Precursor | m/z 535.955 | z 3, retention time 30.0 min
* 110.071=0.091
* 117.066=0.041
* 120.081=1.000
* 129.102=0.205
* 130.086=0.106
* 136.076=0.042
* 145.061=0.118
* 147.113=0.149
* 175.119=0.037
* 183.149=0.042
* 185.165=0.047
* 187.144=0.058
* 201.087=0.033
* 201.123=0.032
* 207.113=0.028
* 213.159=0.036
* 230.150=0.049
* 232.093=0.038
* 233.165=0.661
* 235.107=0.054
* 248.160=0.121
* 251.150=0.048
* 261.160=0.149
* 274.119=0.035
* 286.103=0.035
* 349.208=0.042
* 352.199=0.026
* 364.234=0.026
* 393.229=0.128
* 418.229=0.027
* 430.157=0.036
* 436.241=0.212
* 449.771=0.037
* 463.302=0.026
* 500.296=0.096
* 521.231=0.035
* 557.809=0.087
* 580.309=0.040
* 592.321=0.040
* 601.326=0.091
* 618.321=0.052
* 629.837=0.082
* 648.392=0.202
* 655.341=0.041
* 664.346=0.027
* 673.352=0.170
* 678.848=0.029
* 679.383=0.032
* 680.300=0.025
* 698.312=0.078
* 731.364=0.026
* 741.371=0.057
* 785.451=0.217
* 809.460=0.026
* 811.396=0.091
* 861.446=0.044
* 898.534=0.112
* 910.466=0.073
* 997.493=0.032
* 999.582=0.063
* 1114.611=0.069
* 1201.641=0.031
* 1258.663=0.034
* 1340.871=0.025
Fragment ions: 147.113 -> y1; 248.160 -> y2; 349.208 -> y3; 436.241 -> y4; 648.392 -> y6; 785.451 -> y7; 393.229 -> y7^2+; 898.534 -> y8; 449.771 -> y8^2+; 999.582 -> y9; 500.296 -> y9^2+; 1114.611 -> y10; 557.809 -> y10^2+; 1201.641 -> y11; 601.326 -> y11^2+; 1258.663 -> y12; 629.837 -> y12^2+; 673.352 -> y13^2+; 261.160 -> b2; 129.102 -> y1-H2O; 130.086 -> y1-NH3; 230.150 -> y2-H2O; 418.229 -> y4-H2O; 592.321 -> y11-H2O^2+; 664.346 -> y13-H2O^2+; 233.165 -> a2; 117.066 -> internal-SG-CO; 145.061 -> internal-SG; 185.165 -> internal-LV-CO; 207.113 -> internal-FS-CO; 213.159 -> internal-LV; 232.093 -> internal-SGS; 235.107 -> internal-FS; 251.150 -> internal-LH; 352.199 -> internal-TLH; 364.234 -> internal-LHL; 463.302 -> internal-LHLV; 110.071 -> H immonium; 120.081 -> F immonium
Likeliest peptide: LFSGSN(+0.98)TLHLVSTTK (99%)
Modified residues: deamidation on N6
Chemical formula: C71H116N18O24
Theoretical neutral mass: 1604.8410 Da
Share of listed intensity explained: 82%
Measured neutral mass: 1604.843 Da
Order not shown by the fragments: L1-F2, L10-V11

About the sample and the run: Proteins were proteolysed with trypsin. Instrument: Q Exactive.